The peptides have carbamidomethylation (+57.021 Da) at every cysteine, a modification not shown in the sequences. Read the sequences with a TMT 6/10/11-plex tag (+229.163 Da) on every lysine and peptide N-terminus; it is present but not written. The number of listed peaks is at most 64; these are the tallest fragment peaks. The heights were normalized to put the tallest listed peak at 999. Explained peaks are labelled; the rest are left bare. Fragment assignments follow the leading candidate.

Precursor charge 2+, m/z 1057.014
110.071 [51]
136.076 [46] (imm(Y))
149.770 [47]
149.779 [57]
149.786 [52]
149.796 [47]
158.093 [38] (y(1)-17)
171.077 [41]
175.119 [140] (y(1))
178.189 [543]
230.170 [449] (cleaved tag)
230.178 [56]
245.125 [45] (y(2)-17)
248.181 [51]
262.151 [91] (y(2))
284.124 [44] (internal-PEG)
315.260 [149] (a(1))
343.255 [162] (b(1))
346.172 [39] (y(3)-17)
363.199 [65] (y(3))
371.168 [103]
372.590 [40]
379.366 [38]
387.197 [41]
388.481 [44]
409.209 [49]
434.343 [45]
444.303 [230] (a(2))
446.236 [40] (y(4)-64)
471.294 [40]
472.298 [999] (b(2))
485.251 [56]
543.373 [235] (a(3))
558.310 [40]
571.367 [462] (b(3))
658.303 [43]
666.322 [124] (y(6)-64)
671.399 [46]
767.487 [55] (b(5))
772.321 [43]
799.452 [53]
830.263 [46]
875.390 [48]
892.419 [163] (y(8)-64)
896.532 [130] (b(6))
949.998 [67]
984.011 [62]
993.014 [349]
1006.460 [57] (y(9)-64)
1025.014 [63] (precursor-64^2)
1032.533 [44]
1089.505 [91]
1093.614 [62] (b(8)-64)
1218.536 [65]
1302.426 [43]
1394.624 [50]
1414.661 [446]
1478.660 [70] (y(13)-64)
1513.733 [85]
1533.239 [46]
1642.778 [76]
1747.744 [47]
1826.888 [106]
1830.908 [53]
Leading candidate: LEVPVEM(ox)NPEGYM(ox)TSR (very strong)
PTMs: oxidation on M7 and oxidation on M13
Calculated monoisotopic mass: 2112.0070 Da
Matched intensity: 54%
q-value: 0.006
From protein: Basal cell adhesion molecule (BCAM, P50895)

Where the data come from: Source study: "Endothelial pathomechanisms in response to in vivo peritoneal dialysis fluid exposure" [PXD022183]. The sample was prepared from Homo sapiens. The study examines how exposure to conventional glucose-based peritoneal dialysis fluid changes the proteome of peritoneal vascular endothelium. Omental arterioles were micro-dissected from biopsies of children on peritoneal dialysis and of age-matched controls with normal renal function, then compared by TMT multiplexed proteomics; a parallel in vitro endothelial cell model tested dialysis fluid with and without alanyl-glutamine. Proteins were proteolysed with trypsin. MS2 spectra: HCD, acquired on Q Exactive.